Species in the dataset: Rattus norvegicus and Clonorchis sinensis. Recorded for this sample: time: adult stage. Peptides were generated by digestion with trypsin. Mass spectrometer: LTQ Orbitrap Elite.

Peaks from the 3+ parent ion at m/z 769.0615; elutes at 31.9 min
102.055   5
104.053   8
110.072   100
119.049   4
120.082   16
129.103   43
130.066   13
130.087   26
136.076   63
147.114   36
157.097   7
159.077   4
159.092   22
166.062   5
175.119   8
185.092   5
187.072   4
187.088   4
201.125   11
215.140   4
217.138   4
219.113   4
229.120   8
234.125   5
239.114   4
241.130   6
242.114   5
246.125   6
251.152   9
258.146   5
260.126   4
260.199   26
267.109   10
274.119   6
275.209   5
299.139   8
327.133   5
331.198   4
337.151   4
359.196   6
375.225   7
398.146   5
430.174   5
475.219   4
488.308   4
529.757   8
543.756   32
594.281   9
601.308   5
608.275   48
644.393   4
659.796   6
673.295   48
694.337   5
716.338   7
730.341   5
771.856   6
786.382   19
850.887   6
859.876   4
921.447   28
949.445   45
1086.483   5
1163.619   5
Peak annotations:
- Imm-H, 110.072
- Imm-Y, 136.076
- b10(2+), 608.275
- b6, 673.295
- b8, 949.445
- y1-H2O, 129.103
- y1, 147.114
- b9(2+), 543.756
- a8, 921.447
- y2, 260.199
- y1-NH3, 130.087
- b7, 786.382
- internal DL-CO, 201.125
- internal HE, 267.109
- Imm-M, 104.053
- internal DL, 229.120
- y3, 375.225
- internal GV, 157.097
- b2-NH3, 241.130
- b13-H2O(2+), 771.856
- internal TTGV, 359.196
- b15-H2O(2+), 850.887
- Imm-E, 102.055
- internal TTG-H2O, 242.114
- internal TGV, 258.146
- internal YHE, 430.174
- b12(2+), 730.341
- internal EG, 187.072
- b6(2+), 337.151
- internal TTG, 260.126
- b8(2+), 475.219
- internal HE-CO, 239.114
- internal TG, 159.077
- y4, 488.308
- internal IT, 215.140
- y6, 644.393
Matches:
- TREGNDLYHEMITTGVIDLK - firm
Monoisotopic mass: 2304.1420 Da | Precursor mass error: +9.0 ppm | Explained intensity: 78% | Bond coverage: 11 of 19 | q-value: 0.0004 | Precursor neutral mass: 2304.163 Da